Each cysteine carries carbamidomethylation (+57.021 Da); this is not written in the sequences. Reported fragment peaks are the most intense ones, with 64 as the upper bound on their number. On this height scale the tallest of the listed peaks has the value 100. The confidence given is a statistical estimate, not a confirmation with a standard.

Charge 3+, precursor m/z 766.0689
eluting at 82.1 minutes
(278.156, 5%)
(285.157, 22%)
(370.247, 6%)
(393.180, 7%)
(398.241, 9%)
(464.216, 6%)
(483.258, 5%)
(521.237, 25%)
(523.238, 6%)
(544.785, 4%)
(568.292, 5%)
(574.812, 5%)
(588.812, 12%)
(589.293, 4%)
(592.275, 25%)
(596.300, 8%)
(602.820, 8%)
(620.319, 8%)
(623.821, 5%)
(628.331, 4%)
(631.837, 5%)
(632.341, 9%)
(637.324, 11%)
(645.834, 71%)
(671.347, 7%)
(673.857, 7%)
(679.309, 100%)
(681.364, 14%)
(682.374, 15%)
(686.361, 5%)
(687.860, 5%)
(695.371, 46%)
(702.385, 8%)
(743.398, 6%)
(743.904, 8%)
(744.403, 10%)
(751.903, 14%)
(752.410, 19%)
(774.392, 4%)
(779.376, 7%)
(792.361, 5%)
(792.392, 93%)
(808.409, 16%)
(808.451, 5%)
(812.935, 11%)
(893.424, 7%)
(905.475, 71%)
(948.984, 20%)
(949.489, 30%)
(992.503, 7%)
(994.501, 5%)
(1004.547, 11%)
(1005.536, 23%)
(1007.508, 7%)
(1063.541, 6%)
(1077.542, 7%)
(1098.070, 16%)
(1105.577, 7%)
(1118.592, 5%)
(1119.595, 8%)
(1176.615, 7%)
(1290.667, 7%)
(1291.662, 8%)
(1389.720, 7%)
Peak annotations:
905.475	b8
645.834	b12^2
695.371	b13^2
285.157	b3
752.410	b14^2 iso1
808.409	b7
751.903	b14^2
588.812	b11^2
637.324	b12-NH3^2
744.403	b14-NH3^2 iso2
398.241	b4
743.904	b14-NH3^2 iso1
1291.662	b12 iso1
1290.667	b12
1176.615	b11
671.347	b6
1389.720	b13
992.503	b9
1063.541	b10
743.398	b14-NH3^2
370.247	a4
808.451	b15^2
687.860	y14-NH3^2
686.361	b13-H2O^2
483.258	internal PSALN
Interpretation: VGQIAW(+15.99)HPSALNVLLSAGGDM(+15.99)K
P(correct): 50%
Not ruled out: VGQIAWH(+15.99)PSALNVLLSAGGDM(+15.99)K (prob. 25%); something else (prob. 25%)
Neutral mass: 2295.185 Da

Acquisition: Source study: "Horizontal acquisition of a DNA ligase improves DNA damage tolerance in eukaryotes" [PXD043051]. The sample was sourced from Adineta vaga. Experimental condition: material: whole animal soluble protein extract. Protease used: trypsin. The instrument used was timsTOF Pro.